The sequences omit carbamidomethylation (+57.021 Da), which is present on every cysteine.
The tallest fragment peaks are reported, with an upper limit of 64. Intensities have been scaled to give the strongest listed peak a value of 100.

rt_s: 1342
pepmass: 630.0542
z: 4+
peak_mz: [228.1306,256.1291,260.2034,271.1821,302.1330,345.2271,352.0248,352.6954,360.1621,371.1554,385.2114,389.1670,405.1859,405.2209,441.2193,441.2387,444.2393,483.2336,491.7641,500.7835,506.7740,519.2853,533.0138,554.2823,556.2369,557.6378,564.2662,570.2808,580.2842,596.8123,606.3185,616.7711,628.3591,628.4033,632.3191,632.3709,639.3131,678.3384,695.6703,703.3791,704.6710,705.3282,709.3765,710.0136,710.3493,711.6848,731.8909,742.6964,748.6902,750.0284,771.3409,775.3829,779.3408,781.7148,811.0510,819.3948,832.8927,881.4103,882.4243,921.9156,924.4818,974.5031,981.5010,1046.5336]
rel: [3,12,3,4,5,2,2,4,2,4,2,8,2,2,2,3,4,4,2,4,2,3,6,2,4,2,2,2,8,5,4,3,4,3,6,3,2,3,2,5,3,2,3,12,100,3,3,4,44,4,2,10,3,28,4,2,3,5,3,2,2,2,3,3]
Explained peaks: 345.23: y3 +GLR; 519.29: y5 +SS; 606.32: y6 +S; 703.38: y7 +P; 775.38: y16^2; 832.89: y17^2 +D; 881.41: y18^2 +P; 710.35: y21^3 +PNR; 748.69: y22^3 +D; 781.71: y23^3 +V; 389.17: b4; 256.13: b3-H2O; 371.16: b4-H2O; 302.13: int SVD; 483.23: int DPNR; 580.28: int PNRPD
Best hit: SSVDPNRPDSSSSRPGSTPSSSGLR 0.90
Formula: C99H165N35O42 | Intensity explained: 62% | Observed mass: 2516.188 Da | Order not shown by the fragments: P5-R7, S10-T18, G23-R25

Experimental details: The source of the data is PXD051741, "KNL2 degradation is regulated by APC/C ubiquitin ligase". The sample under study is from Arabidopsis thaliana. The sample: extract: IgG bead affinity purification, in-gel tryptic digest. Protein cleavage by trypsin. The instrument was maXis.